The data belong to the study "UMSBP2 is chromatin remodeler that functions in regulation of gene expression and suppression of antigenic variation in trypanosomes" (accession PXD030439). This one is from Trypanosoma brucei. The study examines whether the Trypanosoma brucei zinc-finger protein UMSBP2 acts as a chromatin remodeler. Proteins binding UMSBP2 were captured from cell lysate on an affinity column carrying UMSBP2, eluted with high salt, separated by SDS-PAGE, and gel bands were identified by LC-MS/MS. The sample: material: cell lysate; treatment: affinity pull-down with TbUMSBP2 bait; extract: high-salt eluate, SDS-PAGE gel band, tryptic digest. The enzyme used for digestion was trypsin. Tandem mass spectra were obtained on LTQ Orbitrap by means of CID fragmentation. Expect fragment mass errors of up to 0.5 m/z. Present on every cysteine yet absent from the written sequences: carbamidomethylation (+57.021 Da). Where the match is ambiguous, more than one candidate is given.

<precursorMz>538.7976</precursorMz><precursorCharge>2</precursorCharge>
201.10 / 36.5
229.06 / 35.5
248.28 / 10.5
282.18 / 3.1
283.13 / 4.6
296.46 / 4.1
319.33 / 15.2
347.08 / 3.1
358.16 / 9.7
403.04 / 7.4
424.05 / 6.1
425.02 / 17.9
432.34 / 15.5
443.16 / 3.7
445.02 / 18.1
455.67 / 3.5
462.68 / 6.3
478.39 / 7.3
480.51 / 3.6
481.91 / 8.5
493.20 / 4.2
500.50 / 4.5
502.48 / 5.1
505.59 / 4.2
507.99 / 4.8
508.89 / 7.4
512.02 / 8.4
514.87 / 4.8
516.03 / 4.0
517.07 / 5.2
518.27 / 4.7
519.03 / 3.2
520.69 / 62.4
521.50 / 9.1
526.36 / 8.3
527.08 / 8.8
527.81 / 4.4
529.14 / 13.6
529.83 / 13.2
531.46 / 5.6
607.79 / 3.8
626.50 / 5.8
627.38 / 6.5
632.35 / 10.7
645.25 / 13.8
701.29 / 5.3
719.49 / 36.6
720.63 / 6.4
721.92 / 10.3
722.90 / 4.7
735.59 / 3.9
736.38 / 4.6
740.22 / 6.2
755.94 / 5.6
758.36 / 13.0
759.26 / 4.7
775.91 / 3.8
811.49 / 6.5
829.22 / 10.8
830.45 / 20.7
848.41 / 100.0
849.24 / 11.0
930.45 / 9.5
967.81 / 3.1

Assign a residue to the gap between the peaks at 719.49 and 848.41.
Gap: 128.92 | Match: glutamate (E) | Residue mass: 129.04

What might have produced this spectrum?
{"DIESTVLATK": "99%"}

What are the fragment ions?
[(201.10, "a2"), (229.06, "b2"), (248.28, "y2"), (319.33, "y3"), (358.16, "b3"), (425.02, "y8 2+"), (432.34, "y4"), (445.02, "b4"), (529.83, "precursor-H2O 2+"), (531.46, "y5"), (632.35, "y6"), (645.25, "b6"), (701.29, "y7-H2O"), (719.49, "y7"), (720.63, "y7 iso1"), (758.36, "b7"), (759.26, "b7 iso1"), (830.45, "y8-H2O"), (848.41, "y8"), (849.24, "y8 iso1"), (930.45, "b9")]

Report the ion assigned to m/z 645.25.
The ion observed at m/z 645.25 is b6. It represents the first 6 residues (DIESTV), charge 1+.

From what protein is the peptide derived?
Adenosine kinase (Tb06.4M18.780, Q584S0), residues 266 to 275.

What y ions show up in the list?
y2, y3, y4, y5, y6, y7 and y8.